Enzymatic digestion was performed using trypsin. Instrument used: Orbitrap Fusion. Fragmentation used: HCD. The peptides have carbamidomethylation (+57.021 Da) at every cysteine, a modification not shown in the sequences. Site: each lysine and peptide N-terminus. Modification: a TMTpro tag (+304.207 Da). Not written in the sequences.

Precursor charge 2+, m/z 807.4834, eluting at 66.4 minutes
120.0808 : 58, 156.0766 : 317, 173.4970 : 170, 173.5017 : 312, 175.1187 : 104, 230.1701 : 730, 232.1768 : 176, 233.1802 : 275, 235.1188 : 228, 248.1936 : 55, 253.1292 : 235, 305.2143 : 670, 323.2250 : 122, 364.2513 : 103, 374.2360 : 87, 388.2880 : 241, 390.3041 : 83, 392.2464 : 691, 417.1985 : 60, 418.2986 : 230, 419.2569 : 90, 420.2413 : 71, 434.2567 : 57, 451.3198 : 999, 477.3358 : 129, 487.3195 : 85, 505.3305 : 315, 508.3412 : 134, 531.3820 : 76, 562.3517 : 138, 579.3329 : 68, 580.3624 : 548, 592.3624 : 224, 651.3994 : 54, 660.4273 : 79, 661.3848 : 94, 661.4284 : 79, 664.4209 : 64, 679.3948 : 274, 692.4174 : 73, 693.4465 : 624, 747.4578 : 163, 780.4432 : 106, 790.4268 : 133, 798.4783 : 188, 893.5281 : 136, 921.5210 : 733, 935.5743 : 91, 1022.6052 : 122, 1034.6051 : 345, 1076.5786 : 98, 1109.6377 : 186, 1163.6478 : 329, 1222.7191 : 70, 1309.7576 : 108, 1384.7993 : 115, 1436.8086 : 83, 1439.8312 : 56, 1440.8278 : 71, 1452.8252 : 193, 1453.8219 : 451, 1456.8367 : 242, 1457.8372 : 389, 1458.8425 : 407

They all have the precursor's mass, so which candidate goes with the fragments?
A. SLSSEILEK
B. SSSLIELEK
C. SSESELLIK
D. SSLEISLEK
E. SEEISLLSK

Answer: A
Matched fragment ions of the b and y series: 14 for A, 10 for B, 4 for C, 10 for D and 4 for E.

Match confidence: confident
Peak assignments: y1 451.32, b6 921.52, b1 392.25, tag ion 305.21, y3 693.45, y2 580.36, b7 1034.61, b8 1163.65, b2 505.33, b4 679.39, b3 592.36, precursor-H2O++ 798.48, y7 1109.64, y2-H2O 562.35, a6 893.53, b5-H2O 790.43, a2 477.34, y6 1022.61, a1 364.25, b4-H2O 661.38, y5 935.57, b2-H2O 487.32, y8 1222.72, internal LSSE 417.20, a4 651.40